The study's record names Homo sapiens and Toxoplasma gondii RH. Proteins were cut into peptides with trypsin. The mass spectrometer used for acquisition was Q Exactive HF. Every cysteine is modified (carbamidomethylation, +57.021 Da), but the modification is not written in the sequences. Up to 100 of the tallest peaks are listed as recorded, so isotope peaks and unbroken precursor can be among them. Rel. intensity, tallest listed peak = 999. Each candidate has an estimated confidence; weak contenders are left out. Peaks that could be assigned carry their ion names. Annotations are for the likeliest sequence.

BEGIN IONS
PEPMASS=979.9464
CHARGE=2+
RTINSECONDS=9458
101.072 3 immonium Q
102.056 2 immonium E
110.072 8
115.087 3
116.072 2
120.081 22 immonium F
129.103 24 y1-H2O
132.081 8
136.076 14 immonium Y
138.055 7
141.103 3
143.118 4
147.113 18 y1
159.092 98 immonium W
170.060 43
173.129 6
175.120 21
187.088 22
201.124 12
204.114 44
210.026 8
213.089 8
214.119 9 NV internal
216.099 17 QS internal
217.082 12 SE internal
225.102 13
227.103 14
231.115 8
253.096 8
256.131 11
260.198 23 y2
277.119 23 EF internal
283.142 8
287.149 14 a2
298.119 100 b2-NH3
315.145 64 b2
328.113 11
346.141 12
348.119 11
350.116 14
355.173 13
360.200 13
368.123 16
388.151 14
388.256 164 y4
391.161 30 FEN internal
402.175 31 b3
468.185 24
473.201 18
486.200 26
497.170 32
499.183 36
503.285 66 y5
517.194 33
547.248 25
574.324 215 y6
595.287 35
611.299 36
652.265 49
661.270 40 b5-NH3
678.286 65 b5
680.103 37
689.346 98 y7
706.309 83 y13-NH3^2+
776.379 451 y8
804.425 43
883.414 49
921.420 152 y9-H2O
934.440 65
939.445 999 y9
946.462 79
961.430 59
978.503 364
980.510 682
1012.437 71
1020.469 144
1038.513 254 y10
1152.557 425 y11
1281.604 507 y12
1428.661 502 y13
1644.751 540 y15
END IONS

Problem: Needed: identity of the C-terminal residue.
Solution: K (lysine).

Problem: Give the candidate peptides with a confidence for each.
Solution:
  WQSEFENVYSDAN[+0.9840]GALK (99%)